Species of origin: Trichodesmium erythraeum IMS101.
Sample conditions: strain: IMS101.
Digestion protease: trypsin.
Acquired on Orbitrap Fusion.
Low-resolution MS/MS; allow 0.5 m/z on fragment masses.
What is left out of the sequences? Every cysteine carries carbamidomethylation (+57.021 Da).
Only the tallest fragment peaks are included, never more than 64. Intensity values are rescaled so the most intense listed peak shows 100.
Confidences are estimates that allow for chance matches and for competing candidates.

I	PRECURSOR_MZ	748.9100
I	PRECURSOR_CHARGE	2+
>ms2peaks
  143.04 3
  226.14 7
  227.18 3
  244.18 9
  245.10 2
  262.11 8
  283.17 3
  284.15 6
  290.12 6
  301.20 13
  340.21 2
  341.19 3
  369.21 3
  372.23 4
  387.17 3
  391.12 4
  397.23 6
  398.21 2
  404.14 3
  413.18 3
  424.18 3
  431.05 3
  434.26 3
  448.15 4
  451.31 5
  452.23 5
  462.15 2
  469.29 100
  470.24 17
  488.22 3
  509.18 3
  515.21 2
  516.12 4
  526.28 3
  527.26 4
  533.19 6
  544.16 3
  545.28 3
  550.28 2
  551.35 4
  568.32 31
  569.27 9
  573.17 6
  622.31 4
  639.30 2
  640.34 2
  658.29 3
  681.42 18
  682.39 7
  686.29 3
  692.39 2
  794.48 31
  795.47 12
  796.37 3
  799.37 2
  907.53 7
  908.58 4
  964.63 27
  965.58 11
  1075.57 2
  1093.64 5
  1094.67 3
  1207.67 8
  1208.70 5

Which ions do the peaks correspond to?
244.18 -> y2 | 301.20 -> y3 | 372.23 -> y4 | 469.29 -> y5 | 568.32 -> y6 | 681.42 -> y7 | 341.19 -> y7 2+ | 794.48 -> y8 | 907.53 -> y9 | 964.63 -> y10 | 1093.64 -> y11 | 1207.67 -> y12 | 143.04 -> b2 | 290.12 -> b3 | 404.14 -> b4 | 533.19 -> b5 | 226.14 -> y2-H2O | 283.17 -> y3-H2O | 284.15 -> y3-NH3 | 451.31 -> y5-H2O | 452.23 -> y5-NH3 | 550.28 -> y6-H2O | 551.35 -> y6-NH3 | 1075.57 -> y11-H2O | 387.17 -> b4-NH3 | 515.21 -> b5-H2O | 516.12 -> b5-NH3 | 573.17 -> b6-NH3 | 686.29 -> b7-NH3 | 799.37 -> b8-NH3 | 262.11 -> a3 | 470.24 -> y5 isotope | 569.27 -> y6 isotope | 682.39 -> y7 isotope | 795.47 -> y8 isotope | 908.58 -> y9 isotope | 965.58 -> y10 isotope | 1094.67 -> y11 isotope | 1208.70 -> y12 isotope

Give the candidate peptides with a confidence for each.
* AAM(ox)NEGLLIVPAGPK: near certain, 99%

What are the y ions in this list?
y2, y3, y4, y5, y6, y7, y8, y9, y10, y11 and y12.